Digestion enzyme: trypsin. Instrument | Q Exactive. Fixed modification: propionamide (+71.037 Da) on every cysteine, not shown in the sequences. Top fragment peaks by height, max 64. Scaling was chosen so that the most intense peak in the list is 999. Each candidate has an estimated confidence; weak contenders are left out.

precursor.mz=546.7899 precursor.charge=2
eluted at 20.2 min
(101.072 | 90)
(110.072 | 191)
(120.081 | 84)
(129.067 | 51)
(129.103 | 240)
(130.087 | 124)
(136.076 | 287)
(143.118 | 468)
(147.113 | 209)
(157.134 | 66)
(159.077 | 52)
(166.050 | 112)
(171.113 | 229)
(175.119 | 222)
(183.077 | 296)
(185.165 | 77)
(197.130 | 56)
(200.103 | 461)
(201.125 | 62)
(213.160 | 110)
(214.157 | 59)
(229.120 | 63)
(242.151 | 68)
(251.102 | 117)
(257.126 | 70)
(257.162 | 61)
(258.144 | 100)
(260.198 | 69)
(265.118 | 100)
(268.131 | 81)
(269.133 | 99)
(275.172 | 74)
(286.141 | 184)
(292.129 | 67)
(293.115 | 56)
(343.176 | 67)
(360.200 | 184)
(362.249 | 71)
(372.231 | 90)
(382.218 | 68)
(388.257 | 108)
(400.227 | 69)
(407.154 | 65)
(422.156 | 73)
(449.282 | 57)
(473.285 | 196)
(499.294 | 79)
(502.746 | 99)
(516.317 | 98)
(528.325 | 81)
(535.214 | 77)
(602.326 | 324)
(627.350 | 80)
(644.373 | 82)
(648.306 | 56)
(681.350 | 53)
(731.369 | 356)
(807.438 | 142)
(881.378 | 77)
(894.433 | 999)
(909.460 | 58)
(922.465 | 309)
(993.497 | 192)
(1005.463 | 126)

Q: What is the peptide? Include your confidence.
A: VADYQQLQK
Probability: 99%

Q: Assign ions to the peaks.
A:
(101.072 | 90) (immonium Q)
(110.072 | 191) (?)
(120.081 | 84) (?)
(129.067 | 51) (?)
(129.103 | 240) (y1-H2O)
(130.087 | 124) (y1-NH3)
(136.076 | 287) (immonium Y)
(143.118 | 468) (a2)
(147.113 | 209) (y1)
(157.134 | 66) (?)
(159.077 | 52) (?)
(166.050 | 112) (?)
(171.113 | 229) (b2)
(175.119 | 222) (?)
(183.077 | 296) (?)
(185.165 | 77) (?)
(197.130 | 56) (?)
(200.103 | 461) (?)
(201.125 | 62) (?)
(213.160 | 110) (?)
(214.157 | 59) (?)
(229.120 | 63) (?)
(242.151 | 68) (?)
(251.102 | 117) (?)
(257.126 | 70) (?)
(257.162 | 61) (y2-H2O)
(258.144 | 100) (a3)
(260.198 | 69) (?)
(265.118 | 100) (?)
(268.131 | 81) (b3-H2O)
(269.133 | 99) (?)
(275.172 | 74) (y2)
(286.141 | 184) (b3)
(292.129 | 67) (?)
(293.115 | 56) (?)
(343.176 | 67) (?)
(360.200 | 184) (?)
(362.249 | 71) (?)
(372.231 | 90) (?)
(382.218 | 68) (?)
(388.257 | 108) (y3)
(400.227 | 69) (?)
(407.154 | 65) (int. DYQ)
(422.156 | 73) (?)
(449.282 | 57) (?)
(473.285 | 196) (?)
(499.294 | 79) (?)
(502.746 | 99) (?)
(516.317 | 98) (y4)
(528.325 | 81) (?)
(535.214 | 77) (int. DYQQ)
(602.326 | 324) (?)
(627.350 | 80) (y5-NH3)
(644.373 | 82) (y5)
(648.306 | 56) (?)
(681.350 | 53) (?)
(731.369 | 356) (?)
(807.438 | 142) (y6)
(881.378 | 77) (?)
(894.433 | 999) (?)
(909.460 | 58) (?)
(922.465 | 309) (y7)
(993.497 | 192) (y8)
(1005.463 | 126) (?)

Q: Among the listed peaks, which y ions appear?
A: y1, y2, y3, y4, y5, y6, y7 and y8.

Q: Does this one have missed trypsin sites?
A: None present.